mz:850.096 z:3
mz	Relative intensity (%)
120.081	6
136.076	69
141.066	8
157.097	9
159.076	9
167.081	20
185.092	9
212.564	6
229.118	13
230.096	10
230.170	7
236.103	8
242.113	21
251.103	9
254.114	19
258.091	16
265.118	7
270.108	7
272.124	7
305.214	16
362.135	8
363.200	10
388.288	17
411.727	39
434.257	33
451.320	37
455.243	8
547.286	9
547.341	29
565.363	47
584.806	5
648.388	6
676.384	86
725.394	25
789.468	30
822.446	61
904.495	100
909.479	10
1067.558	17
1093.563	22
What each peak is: y1 +K(+304.21) = 451.320; y2 +N = 565.363; y3 +C(+57.02) = 725.394; y3 2+ = 363.200; y4 +P = 822.446; y4 2+ = 411.727; y5 +S = 909.479; y5 2+ = 455.243; y7 +PS = 1093.563; y7 2+ = 547.286; b1 +(+304.21)-E = 434.257; b2 +I = 547.341; b3 +E = 676.384; b4 +I = 789.468; b5 +D = 904.495; b6 +Y = 1067.558; a3 = 648.388; internal TG-H2O = 141.066; internal PS-CO = 157.097; internal TG = 159.076; internal PS-H2O = 167.081; internal PS = 185.092; internal ID = 229.118; internal PC(+57.02)-CO = 230.096; internal PSS-H2O = 254.114; internal PC(+57.02) = 258.091; internal YT = 265.118; internal PSS = 272.124; imm Y = 136.076; cleaved tag = 305.214
Best match: (+304.21)-EIEIDYTGTEPSSPC(+57.02)NK(+304.21)
Confidence: 99%
Modified residues: a TMTpro tag on the N-terminus, carbamidomethylation on C15 and a TMTpro tag on K17 | Elemental formula: C97[13C]14H176N22[15N]4O39S | Calculated monoisotopic mass: 2547.2660 Da | Explained intensity: 89% | From protein: Cell cycle control protein (Tmem30a, A0A0G2JXG3) | Location: 77-93 | Protein's organism: Rattus norvegicus | Measured neutral mass: 2547.266 Da | Order not fixed by the main ion series: T7-E10, P11-S12

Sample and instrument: The sample under study is from Rattus norvegicus. Recorded for this sample: material: whole brain. Enzyme used for proteolysis: trypsin. Fragmentation by HCD; spectra measured on Orbitrap Fusion.